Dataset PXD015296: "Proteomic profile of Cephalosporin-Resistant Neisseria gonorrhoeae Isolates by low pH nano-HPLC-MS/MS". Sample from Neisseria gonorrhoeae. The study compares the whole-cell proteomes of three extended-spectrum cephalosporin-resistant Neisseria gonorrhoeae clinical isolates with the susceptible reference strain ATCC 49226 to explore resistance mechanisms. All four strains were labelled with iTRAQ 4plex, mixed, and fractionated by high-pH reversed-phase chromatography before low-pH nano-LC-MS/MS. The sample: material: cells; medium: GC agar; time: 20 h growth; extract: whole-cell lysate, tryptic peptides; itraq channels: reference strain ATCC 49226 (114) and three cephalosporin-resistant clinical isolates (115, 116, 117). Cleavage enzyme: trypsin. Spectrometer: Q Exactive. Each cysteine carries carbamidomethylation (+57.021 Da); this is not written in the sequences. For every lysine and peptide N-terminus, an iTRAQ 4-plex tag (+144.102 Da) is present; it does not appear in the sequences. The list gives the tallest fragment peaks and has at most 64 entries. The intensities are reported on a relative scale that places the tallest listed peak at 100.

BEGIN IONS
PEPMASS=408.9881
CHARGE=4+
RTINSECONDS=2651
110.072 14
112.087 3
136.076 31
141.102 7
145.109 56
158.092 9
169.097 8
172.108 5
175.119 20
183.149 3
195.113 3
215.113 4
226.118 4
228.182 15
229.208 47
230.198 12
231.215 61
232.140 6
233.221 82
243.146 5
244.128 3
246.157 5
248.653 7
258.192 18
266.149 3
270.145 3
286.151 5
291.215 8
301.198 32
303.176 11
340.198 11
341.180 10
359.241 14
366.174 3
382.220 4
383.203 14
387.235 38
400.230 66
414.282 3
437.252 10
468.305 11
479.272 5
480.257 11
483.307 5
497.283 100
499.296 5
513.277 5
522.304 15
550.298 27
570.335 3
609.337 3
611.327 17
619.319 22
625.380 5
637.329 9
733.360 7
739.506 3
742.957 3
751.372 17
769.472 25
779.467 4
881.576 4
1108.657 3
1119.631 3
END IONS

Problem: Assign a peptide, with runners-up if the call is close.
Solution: IEYSNLKPPAGR
Confidence in the match: 0.99

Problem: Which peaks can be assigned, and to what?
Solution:
* 175.119 = y1+
* 232.140 = y2+
* 303.176 = y3+
* 400.230 = y4+
* 497.283 = y5+
* 769.472 = y6+
* 258.192 = b1+
* 387.235 = b2+
* 550.298 = b3+
* 637.329 = b4+
* 751.372 = b5+
* 158.092 = y1-NH3+
* 215.113 = y2-NH3+
* 286.151 = y3-NH3+
* 382.220 = y4-H2O+
* 383.203 = y4-NH3+
* 480.257 = y5-NH3+
* 619.319 = b4-H2O+
* 733.360 = b5-H2O+
* 1119.631 = b7-NH3+
* 230.198 = a1+
* 359.241 = a2+
* 522.304 = a3+
* 609.337 = a4+
* 141.102 = internal-PA-CO
* 169.097 = internal-PA
* 195.113 = internal-PP
* 226.118 = internal-PAG
* 266.149 = internal-PPA
* 112.087 = imm R-NH3
* 136.076 = imm Y
* 145.109 = intact tag

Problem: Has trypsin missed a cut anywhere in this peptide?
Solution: No site was missed.

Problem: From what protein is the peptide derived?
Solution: Single-stranded DNA-binding protein (ESCNG_190010, D5K9I5), residues 99 to 110.

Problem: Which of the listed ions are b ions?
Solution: b1, b2, b3, b4 and b5.